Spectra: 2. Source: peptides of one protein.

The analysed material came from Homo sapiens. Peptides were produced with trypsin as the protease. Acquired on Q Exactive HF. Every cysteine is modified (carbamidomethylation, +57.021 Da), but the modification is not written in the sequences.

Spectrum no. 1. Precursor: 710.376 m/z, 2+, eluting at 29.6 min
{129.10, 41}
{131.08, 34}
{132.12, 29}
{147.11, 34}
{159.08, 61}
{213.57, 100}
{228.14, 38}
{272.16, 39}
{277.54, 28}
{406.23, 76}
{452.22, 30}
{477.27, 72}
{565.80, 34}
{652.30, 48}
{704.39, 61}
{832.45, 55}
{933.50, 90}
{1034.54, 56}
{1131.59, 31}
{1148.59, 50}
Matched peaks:
147.11 y1
406.23 y4
477.27 y5
704.39 y7
832.45 y8
933.50 y9
1034.54 y10
1148.59 y11
159.08 b2
272.16 b3
129.10 y1-H2O
565.80 y11-H2O^2
131.08 a2
228.14 int(LN)
Leading candidate: TGLNTTQNIATGTK, 99%

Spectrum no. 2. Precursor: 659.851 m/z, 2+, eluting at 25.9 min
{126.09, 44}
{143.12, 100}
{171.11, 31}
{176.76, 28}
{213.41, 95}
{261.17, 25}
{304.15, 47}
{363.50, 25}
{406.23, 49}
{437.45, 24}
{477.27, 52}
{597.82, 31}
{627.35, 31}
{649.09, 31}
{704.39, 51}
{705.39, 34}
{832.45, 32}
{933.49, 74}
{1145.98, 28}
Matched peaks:
406.23 y4
477.27 y5
704.39 y7
832.45 y8
933.49 y9
171.11 b2
143.12 a2
Leading candidate: GLNTTQNIATGTK, 99%

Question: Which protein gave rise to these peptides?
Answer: Perilipin-4 (PLIN4, Q96Q06).

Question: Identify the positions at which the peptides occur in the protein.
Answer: TGLNTTQNIATGTK (420-433), GLNTTQNIATGTK (421-433).

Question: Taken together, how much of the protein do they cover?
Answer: In residues: 14 of 1371, or 1%.